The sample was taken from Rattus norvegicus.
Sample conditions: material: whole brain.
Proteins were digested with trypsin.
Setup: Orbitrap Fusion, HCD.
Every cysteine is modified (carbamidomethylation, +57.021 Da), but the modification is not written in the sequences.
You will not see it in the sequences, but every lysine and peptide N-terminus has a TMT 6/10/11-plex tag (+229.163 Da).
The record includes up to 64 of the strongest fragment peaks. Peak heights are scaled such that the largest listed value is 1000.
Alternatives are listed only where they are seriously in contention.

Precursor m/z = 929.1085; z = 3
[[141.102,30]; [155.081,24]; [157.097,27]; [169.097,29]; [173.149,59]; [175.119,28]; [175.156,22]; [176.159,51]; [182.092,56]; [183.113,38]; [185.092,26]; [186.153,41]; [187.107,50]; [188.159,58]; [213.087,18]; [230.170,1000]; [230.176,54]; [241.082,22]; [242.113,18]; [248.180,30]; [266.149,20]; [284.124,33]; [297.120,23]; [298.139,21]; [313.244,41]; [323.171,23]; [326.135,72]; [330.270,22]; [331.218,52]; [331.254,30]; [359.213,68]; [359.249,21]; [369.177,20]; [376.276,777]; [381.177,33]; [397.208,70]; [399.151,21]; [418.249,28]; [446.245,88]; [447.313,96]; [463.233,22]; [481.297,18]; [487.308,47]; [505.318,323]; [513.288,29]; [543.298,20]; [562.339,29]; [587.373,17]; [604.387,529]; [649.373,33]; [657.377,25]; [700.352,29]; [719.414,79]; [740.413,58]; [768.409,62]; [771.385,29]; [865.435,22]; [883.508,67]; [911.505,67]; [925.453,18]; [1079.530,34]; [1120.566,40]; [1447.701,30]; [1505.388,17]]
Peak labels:
mz,ion
230.170,intact tag
242.113,internal-PGS
266.149,internal-PPA
284.124,internal-PAD
323.171,internal-PPQ
331.218,a1
359.213,b1
359.249,y1-NH3
376.276,y1
381.177,internal-PPAD
399.151,internal-PADD
418.249,a2
446.245,b2
447.313,y2
543.298,b3
562.339,y3
649.373,y4
740.413,a5
768.409,b5
1120.566,y9
Candidate sequences:
- ESPPQPPADDGSEEPGSETSDAK [0.90]
Formula: C110[13C]8H183N27[15N]2O48 | Monoisotopic mass: 2784.2979 Da | Mass error: +2.1 ppm | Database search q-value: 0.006 | Precursor neutral mass: 2784.304 Da